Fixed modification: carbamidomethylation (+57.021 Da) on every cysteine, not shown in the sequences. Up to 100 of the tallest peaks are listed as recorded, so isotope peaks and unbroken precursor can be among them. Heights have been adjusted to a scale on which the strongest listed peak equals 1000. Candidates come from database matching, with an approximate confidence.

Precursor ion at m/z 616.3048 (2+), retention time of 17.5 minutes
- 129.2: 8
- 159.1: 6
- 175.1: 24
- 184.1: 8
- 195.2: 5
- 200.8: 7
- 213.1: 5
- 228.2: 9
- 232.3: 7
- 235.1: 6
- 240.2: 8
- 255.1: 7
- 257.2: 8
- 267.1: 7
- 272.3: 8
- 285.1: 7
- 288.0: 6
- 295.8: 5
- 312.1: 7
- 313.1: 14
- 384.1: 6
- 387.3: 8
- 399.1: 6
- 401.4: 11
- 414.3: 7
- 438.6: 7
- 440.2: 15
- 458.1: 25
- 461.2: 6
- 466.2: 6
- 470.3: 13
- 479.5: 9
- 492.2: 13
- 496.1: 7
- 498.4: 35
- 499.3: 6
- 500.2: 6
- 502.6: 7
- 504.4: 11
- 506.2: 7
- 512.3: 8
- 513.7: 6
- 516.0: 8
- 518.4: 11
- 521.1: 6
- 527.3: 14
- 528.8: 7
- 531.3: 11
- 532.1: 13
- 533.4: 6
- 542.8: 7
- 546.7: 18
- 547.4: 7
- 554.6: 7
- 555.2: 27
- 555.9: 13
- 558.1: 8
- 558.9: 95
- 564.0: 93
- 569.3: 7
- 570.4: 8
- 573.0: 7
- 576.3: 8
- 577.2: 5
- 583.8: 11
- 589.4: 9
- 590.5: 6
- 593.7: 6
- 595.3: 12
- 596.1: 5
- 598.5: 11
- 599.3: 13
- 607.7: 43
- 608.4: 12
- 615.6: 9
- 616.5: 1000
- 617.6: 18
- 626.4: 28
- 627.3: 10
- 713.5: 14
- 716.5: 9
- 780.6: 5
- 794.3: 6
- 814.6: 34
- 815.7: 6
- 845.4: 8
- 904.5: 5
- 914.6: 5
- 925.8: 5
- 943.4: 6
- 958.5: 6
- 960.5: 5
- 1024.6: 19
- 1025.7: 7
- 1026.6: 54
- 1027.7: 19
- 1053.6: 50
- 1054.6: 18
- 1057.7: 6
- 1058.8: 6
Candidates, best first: {"DRDEAIGNSVR": "confident, 98%"}
Modified residues: none
Formula: C48H82N18O20
Theoretical neutral mass: 1230.5953 Da
Intensity explained: 14%
Bond coverage: 7 of 10
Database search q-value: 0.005
Protein: Protein RecA (recA, A0A1S1P431)
Protein positions: 249-259
Precursor neutral mass: 1230.595 Da
Order not fixed by the main ion series: A5-I6, G7-S9
Identified fragments: y10^2 at 558.9, p-H2O^2 at 607.7, b4-H2O at 498.4, y4-NH3 at 458.1, y1 at 175.1, y5 at 532.1, y7 at 716.5, b4 at 516.0, b2 at 272.3, y8 at 845.4, y2-NH3 at 257.2, b3 at 387.3, b2-NH3 at 255.1, b5-H2O at 569.3, y9-NH3 at 943.4, b9 at 958.5, y9 at 960.5

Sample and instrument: Biological source: Methylorubrum extorquens PA1. Sample details: strain: PA1; material: bacterial cells. The digestion used trypsin. The mass spectrometer used was Orbitrap Fusion, with HCD as the fragmentation method. Fragment m/z values are accurate only to about 0.5.